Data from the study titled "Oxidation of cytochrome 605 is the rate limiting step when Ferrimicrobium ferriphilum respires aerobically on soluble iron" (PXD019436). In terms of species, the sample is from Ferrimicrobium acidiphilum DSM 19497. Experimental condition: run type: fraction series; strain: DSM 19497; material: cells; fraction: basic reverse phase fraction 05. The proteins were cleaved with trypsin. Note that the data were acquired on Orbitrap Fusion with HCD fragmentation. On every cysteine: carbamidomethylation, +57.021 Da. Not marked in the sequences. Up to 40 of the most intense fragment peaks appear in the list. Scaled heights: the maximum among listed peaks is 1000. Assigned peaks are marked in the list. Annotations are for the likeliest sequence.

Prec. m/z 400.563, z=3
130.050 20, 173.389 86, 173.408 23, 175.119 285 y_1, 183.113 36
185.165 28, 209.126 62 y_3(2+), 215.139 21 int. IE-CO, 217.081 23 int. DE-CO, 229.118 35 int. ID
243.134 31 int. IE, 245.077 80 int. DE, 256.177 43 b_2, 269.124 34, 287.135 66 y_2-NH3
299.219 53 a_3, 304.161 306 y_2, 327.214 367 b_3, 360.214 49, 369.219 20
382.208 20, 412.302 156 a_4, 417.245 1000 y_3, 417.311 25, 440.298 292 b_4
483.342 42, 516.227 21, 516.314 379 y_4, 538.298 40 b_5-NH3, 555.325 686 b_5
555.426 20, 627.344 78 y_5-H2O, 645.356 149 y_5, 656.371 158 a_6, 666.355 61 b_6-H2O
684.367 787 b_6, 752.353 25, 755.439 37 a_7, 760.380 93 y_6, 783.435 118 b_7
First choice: RVAIDEVIER
Estimated probability: 99%
Mods: none
Chemical formula: C51H90N16O17
Matched intensity: 92%
Bonds covered: 8 of 9
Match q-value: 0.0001
Protein's organism: Ferrimicrobium acidiphilum
Precursor neutral mass: 1198.667 Da
Order not fixed by the main ion series: R1-V2